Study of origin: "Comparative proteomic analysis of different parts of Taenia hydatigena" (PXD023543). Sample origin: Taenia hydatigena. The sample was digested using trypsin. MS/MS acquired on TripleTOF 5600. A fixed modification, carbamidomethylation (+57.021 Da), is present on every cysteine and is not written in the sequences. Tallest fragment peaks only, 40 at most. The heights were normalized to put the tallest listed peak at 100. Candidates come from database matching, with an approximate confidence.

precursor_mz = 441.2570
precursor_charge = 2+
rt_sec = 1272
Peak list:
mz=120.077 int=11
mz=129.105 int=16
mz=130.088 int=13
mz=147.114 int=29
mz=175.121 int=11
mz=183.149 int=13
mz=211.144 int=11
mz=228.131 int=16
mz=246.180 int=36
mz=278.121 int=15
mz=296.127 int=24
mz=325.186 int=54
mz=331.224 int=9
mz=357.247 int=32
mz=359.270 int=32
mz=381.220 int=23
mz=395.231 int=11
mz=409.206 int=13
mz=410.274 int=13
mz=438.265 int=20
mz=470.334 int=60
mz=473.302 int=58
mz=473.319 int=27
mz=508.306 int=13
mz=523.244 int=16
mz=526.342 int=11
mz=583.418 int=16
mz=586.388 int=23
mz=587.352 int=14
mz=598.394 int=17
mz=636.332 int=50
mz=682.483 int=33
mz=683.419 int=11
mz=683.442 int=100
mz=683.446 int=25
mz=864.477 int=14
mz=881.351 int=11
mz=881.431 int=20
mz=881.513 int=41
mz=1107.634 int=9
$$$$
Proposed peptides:
1. (pyro)-QSPINIVK (confident, 99%)
Modified residues: cyclisation to pyroglutamate on the N-terminus
Calculated monoisotopic mass: 880.5018 Da
Precursor error: -2.7 ppm
Bonds covered: 6 of 7
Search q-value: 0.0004
Order not fixed by the main ion series: Q1-S2
Peak labels:
ion	m/z
y1-NH3	130.088
y1	147.114
y2	246.180
b3	296.127
internal PIN	325.186
y3	359.270
b4	409.206
y4	473.302
b5	523.244
y5	586.388
b6	636.332
y6	683.446